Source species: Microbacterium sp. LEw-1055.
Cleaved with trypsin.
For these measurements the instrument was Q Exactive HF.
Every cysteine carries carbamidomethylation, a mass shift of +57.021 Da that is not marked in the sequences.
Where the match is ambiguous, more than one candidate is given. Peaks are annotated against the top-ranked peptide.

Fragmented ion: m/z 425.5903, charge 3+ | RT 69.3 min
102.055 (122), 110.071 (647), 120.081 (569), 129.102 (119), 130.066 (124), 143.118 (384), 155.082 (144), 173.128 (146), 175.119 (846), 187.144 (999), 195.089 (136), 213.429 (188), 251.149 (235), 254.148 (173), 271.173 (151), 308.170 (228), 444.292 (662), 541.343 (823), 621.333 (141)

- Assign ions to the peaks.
  y(1)+	175.119
y(5)+	541.343
y(4)+	444.292
imm H	110.071
b(2)+	251.149
b(3)+	308.170
int PGV	254.148
y(5)++	271.173
int PG	155.082
b(6)+	621.333
int HG	195.089
imm E	102.055

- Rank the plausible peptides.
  {"LHGIAELPGVLR": 0.99}

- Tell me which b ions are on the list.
  b2, b3 and b6.

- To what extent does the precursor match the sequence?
  Referenced to the computed m/z of 425.5908, the error is -1.2 ppm.